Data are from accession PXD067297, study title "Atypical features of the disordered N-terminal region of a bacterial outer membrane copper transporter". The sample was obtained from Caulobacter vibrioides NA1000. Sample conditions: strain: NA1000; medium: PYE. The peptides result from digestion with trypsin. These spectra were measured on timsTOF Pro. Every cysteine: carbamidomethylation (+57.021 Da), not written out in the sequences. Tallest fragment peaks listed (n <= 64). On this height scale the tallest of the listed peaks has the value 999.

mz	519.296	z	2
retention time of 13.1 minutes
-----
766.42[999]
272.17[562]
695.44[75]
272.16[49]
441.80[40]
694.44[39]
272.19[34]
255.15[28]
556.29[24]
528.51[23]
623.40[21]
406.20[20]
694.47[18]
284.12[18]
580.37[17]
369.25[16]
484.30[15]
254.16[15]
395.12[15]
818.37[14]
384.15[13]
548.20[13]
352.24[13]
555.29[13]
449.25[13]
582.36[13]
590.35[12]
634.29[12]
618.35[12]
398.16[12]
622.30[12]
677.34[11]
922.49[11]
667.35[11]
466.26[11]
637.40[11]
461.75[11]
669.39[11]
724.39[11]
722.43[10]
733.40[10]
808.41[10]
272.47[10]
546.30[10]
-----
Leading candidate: VLRNPADPR (85%); or something else (15%)
Modified residues: none
Chemical formula: C44H76N16O13
Explained intensity: 71%
Protein's organism: Caulobacter vibrioides
Neutral mass: 1036.577 Da
Matched peaks:
-----
766.42[999] <b(7)>
272.17[562] <y(2)>
695.44[75] <unassigned>
272.16[49] <unassigned>
441.80[40] <unassigned>
694.44[39] <unassigned>
272.19[34] <unassigned>
255.15[28] <y(2)-NH3>
556.29[24] <unassigned>
528.51[23] <unassigned>
623.40[21] <unassigned>
406.20[20] <unassigned>
694.47[18] <unassigned>
284.12[18] <unassigned>
580.37[17] <b(5)>
369.25[16] <unassigned>
484.30[15] <unassigned>
254.16[15] <y(2)-H2O>
395.12[15] <unassigned>
818.37[14] <unassigned>
384.15[13] <unassigned>
548.20[13] <unassigned>
352.24[13] <unassigned>
555.29[13] <y(5)>
449.25[13] <unassigned>
582.36[13] <unassigned>
590.35[12] <unassigned>
634.29[12] <unassigned>
618.35[12] <unassigned>
398.16[12] <unassigned>
622.30[12] <unassigned>
677.34[11] <unassigned>
922.49[11] <unassigned>
667.35[11] <unassigned>
466.26[11] <unassigned>
637.40[11] <unassigned>
461.75[11] <unassigned>
669.39[11] <unassigned>
724.39[11] <unassigned>
722.43[10] <unassigned>
733.40[10] <unassigned>
808.41[10] <y(7)-NH3>
272.47[10] <unassigned>
546.30[10] <unassigned>
-----